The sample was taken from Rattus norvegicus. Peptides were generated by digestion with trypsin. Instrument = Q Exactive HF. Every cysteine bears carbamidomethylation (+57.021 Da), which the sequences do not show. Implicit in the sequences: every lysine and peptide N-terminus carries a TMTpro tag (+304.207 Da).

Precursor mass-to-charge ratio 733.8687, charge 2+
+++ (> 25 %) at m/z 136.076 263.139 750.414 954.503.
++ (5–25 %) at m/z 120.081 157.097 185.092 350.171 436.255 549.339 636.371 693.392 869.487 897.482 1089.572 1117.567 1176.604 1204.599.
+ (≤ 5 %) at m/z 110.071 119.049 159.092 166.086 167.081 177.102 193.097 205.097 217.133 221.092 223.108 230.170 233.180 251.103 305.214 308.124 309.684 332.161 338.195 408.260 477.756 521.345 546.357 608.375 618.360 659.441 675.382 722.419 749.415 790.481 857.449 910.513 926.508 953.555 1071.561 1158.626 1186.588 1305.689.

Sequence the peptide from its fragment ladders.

Since the precursor at m/z 733.8687 has charge 2+, its neutral mass is 1465.723 Da.

y series (read from the C-terminus; start 19.018, water plus a proton):
y1 166.086: +147.068 = F
y2 263.139: +97.053 = P
y3 350.171: +87.032 = S
Delta mass, final y ion to intact peptide (MH+): 1116.56 = a gap, left open

With a proton (1.007) as the starting point, the b ladder from the N-terminus reads:
b1 436.255: +435.248 = M with the terminal +304.21
b2 549.339: +113.084 = L/I
b3 636.371: +87.032 = S
b4 693.392: +57.021 = G
b5 750.414: +57.022 = G
b6 897.482: +147.068 = F
b7 954.503: +57.021 = G
b8 1117.567: +163.064 = Y
b9 1204.599: +87.032 = S
Final b -> MH+ less water: 244.12 = maybe F + P, or L/I + M; order not shown

MLSGGFGYSPF is the matched peptide, and its calculated mass is 1465.724 Da. Telling L from I takes more than these masses.

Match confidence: very strong, 99%
Fragment matches: 166.086 y(1), 263.139 y(2), 350.171 y(3), 436.255 b(1), 549.339 b(2), 636.371 b(3), 693.392 b(4), 750.414 b(5), 897.482 b(6), 954.503 b(7), 1117.567 b(8), 1204.599 b(9), 332.161 y(3)-H2O, 618.360 b(3)-H2O, 675.382 b(4)-H2O, 1186.588 b(9)-H2O, 408.260 a(1), 521.345 a(2), 608.375 a(3), 722.419 a(5), 869.487 a(6), 926.508 a(7), 1089.572 a(8), 1176.604 a(9), 157.097 internal SP-CO, 167.081 internal SP-H2O, 177.102 internal GF-CO, 185.092 internal SP, 193.097 internal GY-CO, 205.097 internal GF, 221.092 internal GY, 223.108 internal YS-CO, 251.103 internal YS, 308.124 internal GYS, 120.081 imm(F), 136.076 imm(Y), 305.214 intact tag